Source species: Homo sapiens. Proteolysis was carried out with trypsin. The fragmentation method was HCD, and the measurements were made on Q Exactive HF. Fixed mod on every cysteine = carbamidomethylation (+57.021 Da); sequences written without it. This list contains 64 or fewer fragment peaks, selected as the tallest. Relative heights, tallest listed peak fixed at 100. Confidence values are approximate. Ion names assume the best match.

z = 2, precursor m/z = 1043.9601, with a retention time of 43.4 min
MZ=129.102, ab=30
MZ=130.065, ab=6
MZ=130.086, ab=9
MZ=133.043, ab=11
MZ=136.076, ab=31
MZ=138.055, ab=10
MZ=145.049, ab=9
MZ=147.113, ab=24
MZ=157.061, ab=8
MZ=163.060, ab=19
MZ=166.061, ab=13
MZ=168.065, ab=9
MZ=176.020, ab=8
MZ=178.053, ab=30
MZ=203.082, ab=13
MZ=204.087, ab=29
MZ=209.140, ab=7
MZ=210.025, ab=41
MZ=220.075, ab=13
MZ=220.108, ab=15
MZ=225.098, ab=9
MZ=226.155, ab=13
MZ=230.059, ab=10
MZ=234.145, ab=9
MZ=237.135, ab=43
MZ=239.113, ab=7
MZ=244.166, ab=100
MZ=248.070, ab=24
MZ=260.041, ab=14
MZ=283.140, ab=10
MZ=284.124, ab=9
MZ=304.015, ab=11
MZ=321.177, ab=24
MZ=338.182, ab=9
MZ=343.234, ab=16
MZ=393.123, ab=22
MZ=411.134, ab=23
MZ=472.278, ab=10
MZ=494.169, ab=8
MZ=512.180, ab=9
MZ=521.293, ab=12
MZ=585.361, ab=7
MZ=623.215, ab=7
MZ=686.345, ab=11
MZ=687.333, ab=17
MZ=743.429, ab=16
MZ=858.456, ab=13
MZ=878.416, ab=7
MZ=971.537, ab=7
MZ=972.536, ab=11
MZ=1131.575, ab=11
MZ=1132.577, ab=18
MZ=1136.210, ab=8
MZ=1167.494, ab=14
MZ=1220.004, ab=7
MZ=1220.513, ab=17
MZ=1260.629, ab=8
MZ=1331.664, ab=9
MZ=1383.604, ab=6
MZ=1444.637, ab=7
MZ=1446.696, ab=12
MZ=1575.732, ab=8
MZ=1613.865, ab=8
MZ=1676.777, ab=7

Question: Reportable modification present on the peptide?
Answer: Yes. To be listed: deamidation on Q8.

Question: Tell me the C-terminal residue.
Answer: It is lysine (K).

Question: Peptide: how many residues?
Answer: 18 residues long.

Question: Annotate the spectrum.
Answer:
y1 147.113
y2 244.166
y3 343.234
y4 472.278
y5 585.361
y7 743.429
y8 858.456
y9 971.537
y10 1131.575
y12 1331.664
y14 1575.732
y15 1676.777
b2 248.070
b3 411.134
b4 512.180
y1-H2O 129.102
y1-NH3 130.086
y2-H2O 226.155
b2-H2O 230.059
b3-H2O 393.123
b4-H2O 494.169
b5-H2O 623.215
a1 133.043
a2 220.075
Y immonium 136.076

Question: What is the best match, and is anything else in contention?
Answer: CSYTEDAQ(deam)CIDGTIEVPK, fairly confident

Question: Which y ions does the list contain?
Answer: y1, y2, y3, y4, y5, y7, y8, y9, y10, y12, y14 and y15.

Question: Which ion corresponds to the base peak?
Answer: Ion y2 is the peak at m/z 244.166: the last 2 residues (PK), charge 1+.